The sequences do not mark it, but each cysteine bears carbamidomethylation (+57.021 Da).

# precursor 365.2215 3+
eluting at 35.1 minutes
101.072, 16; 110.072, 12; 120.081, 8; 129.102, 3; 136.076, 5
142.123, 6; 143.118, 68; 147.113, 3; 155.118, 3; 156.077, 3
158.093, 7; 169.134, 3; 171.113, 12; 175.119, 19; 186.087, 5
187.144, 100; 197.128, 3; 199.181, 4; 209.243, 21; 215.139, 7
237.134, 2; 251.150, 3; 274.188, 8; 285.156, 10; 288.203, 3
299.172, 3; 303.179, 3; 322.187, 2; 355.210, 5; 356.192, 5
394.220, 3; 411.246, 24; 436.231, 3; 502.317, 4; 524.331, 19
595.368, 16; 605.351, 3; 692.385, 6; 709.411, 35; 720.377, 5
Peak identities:
mz,ion
175.119,y1
274.188,y2
411.246,y3
524.331,y4
595.368,y5
709.411,y6
355.210,y6²⁺
215.139,b2
158.093,y1-NH3
394.220,y3-NH3
692.385,y6-NH3
197.128,b2-H2O
187.144,a2
143.118,internal LG-CO
171.113,internal LG
186.087,internal NA
237.134,internal HV
251.150,internal LH
285.156,internal GIN
299.172,internal INA
322.187,internal ALH
356.192,internal GINA
436.231,internal NALH
110.072,imm H
Assignment: TLGINALHVR
Probability: 0.99
Alternatives: -
Elemental formula: C48H84N16O13
Calculated monoisotopic mass: 1092.6404 Da
Bond coverage: 7 of 9
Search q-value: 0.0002
Residues whose order the peaks leave open: T1-L2, G3-I4

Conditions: The sample was prepared from Macrostomum lignano. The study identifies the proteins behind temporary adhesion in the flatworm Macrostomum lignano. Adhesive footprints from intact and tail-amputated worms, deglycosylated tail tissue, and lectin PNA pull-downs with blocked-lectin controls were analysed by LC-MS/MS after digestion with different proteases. Recorded for this sample: strain: DV1; material: tail tissue; extract: deglycosylated. The protein sample was treated with trypsin for digestion. The instrument was Q Exactive, and the fragmentation method was HCD.